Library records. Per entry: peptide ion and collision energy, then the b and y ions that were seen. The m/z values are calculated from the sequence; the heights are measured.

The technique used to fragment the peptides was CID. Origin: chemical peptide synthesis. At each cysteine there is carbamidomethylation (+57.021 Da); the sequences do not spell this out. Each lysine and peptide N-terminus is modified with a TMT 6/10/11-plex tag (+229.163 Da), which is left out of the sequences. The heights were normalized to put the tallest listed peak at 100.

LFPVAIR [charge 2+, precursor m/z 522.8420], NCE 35
175.119 / 27 (y_1); 229.658 / 30 (y_4++); 288.203 / 2 (y_2);
343.254 / 38 (b_1); 359.240 / 2 (y_3); 458.309 / 2 (y_4);
490.323 / 48 (b_2); 555.361 / 45 (y_5); 587.375 / 4 (b_3);
686.444 / 41 (b_4); 702.430 / 82 (y_6); 757.481 / 100 (b_5);
870.565 / 53 (b_6)

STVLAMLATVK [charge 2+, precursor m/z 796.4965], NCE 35
317.202 / 12 (b_1); 376.276 / 65 (y_1); 418.250 / 26 (b_2);
475.344 / 33 (y_2); 517.318 / 59 (b_3); 576.392 / 59 (y_3);
630.402 / 78 (b_4); 647.429 / 85 (y_4); 701.440 / 100 (b_5);
760.513 / 62 (y_5); 832.480 / 89 (b_6); 891.553 / 68 (y_6);
945.564 / 75 (b_7); 962.591 / 82 (y_7); 1016.601 / 61 (b_8);
1075.675 / 65 (y_8); 1117.649 / 21 (b_9); 1174.743 / 16 (y_9);
1216.717 / 3 (b_10); 1275.791 / 14 (y_10)

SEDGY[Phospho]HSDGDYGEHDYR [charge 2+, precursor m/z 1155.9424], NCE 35
338.182 / 19 (y_2); 446.245 / 6 (b_2); 453.209 / 2 (y_3);
561.272 / 57 (b_3); 590.268 / 12 (y_4); 719.311 / 2 (y_5);
776.332 / 10 (y_6); 861.323 / 9 (b_5); 875.810 / 1 (y_14++);
939.396 / 100 (y_7); 987.355 / 3 (b_15++); 998.382 / 13 (b_6);
1054.422 / 1 (y_8); 1068.886 / 6 (b_16++); 1111.444 / 99 (y_9);
1200.441 / 59 (b_8); 1226.471 / 4 (y_10); 1257.462 / 3 (b_9);
1313.503 / 7 (y_11); 1372.489 / 40 (b_10); 1450.562 / 8 (y_12);
1535.552 / 2 (b_11); 1592.574 / 2 (b_12); 1721.617 / 8 (b_13);
1750.613 / 36 (y_14); 1858.676 / 4 (b_14); 1865.640 / 2 (y_15);
1973.702 / 28 (b_15)

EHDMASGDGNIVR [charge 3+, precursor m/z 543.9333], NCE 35
175.119 / 3 (y_1); 248.639 / 10 (b_2++); 274.187 / 5 (y_2);
306.153 / 100 (b_3++); 359.213 / 5 (b_1); 371.673 / 88 (b_4++);
387.271 / 4 (y_3); 407.192 / 95 (b_5++); 409.212 / 6 (y_8++);
444.730 / 1 (y_9++); 450.708 / 32 (b_6++); 479.219 / 11 (b_7++);
496.272 / 14 (b_2); 501.314 / 9 (y_4); 510.251 / 3 (y_10++);
558.336 / 24 (y_5); 565.243 / 4 (b_9++); 611.299 / 28 (b_3);
622.264 / 7 (b_10++); 636.294 / 2 (y_12++); 673.363 / 19 (y_6);
678.806 / 10 (b_11++); 728.340 / 5 (b_12++); 730.384 / 43 (y_7);
742.339 / 10 (b_4); 813.376 / 8 (b_5); 817.416 / 59 (y_8);
888.453 / 27 (y_9); 1019.494 / 3 (y_10)

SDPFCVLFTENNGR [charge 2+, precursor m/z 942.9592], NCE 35
317.202 / 4 (b_1); 432.229 / 71 (b_2); 460.226 / 7 (y_4);
475.738 / 2 (y_8++); 529.282 / 3 (b_3); 589.269 / 4 (y_5);
676.350 / 5 (b_4); 678.822 / 3 (y_11++); 690.317 / 8 (y_6);
727.348 / 5 (y_12++); 784.862 / 2 (y_13++); 836.381 / 11 (b_5);
837.385 / 16 (y_7); 935.449 / 1 (b_6); 950.469 / 8 (y_8);
1048.533 / 16 (b_7); 1049.537 / 12 (y_9); 1195.602 / 8 (b_8);
1209.568 / 6 (y_10); 1296.650 / 3 (b_9); 1356.636 / 2 (y_11);
1425.692 / 4 (b_10); 1453.689 / 100 (y_12); 1539.735 / 2 (b_11);
1568.716 / 4 (y_13); 1710.799 / 3 (b_13)

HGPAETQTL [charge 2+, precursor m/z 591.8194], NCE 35
233.150 / 4 (y_2); 296.674 / 2 (b_4++); 361.208 / 14 (y_3);
367.229 / 15 (b_1); 411.719 / 10 (b_6++); 424.251 / 4 (b_2);
462.256 / 15 (y_4); 475.748 / 84 (b_7++); 521.303 / 5 (b_3);
526.272 / 100 (b_8++); 721.383 / 28 (b_5); 759.388 / 2 (y_7);
816.410 / 12 (y_8); 822.431 / 13 (b_6); 950.489 / 14 (b_7)

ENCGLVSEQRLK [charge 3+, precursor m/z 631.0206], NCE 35
323.234 / 2 (y_3++); 359.213 / 14 (b_1); 376.276 / 51 (y_1);
387.263 / 100 (y_4++); 451.785 / 5 (y_5++); 473.256 / 7 (b_2);
489.360 / 58 (y_2); 544.835 / 9 (y_7++); 601.377 / 12 (y_8++);
633.286 / 2 (b_3); 645.461 / 2 (y_3); 690.308 / 30 (b_4);
701.851 / 47 (b_10++); 709.903 / 19 (y_10++); 758.393 / 26 (b_11++);
766.924 / 74 (y_11++); 773.519 / 12 (y_4); 803.392 / 51 (b_5);
902.460 / 37 (b_6); 989.492 / 21 (b_7); 1088.662 / 5 (y_7);
1118.535 / 37 (b_8); 1246.594 / 2 (b_9)

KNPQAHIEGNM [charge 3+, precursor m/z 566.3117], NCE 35
351.239 / 10 (b_2++); 450.165 / 30 (y_4); 463.795 / 40 (b_4++);
499.313 / 60 (b_5++); 567.843 / 20 (b_6++); 624.385 / 70 (b_7++);
688.906 / 100 (b_8++); 717.417 / 50 (b_9++); 774.438 / 80 (b_10++)

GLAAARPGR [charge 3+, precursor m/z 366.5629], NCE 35
165.100 / 4 (y_3++); 175.119 / 8 (y_1); 232.140 / 2 (y_2);
278.669 / 2 (y_5++); 287.192 / 3 (b_1); 314.188 / 2 (y_6++);
329.193 / 47 (y_3); 349.706 / 6 (y_7++); 385.248 / 20 (b_6++);
400.276 / 12 (b_2); 406.248 / 5 (y_8++); 433.774 / 1 (b_7++);
462.285 / 16 (b_8++); 471.313 / 100 (b_3); 485.294 / 3 (y_4);
542.350 / 25 (b_4); 613.387 / 7 (b_5); 698.406 / 1 (y_7)

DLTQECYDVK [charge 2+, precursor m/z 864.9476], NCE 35
345.197 / 19 (b_1); 376.276 / 23 (y_1); 457.236 / 1 (y_5++);
458.281 / 13 (b_2); 475.344 / 89 (y_2); 559.329 / 13 (b_3);
590.371 / 9 (y_3); 687.387 / 13 (b_4); 753.434 / 8 (y_4);
816.430 / 23 (b_5); 913.465 / 21 (y_5); 976.461 / 9 (b_6);
1042.508 / 16 (y_6); 1139.524 / 7 (b_7); 1170.566 / 11 (y_7);
1254.551 / 100 (b_8); 1271.614 / 17 (y_8); 1353.619 / 17 (b_9);
1384.698 / 14 (y_9)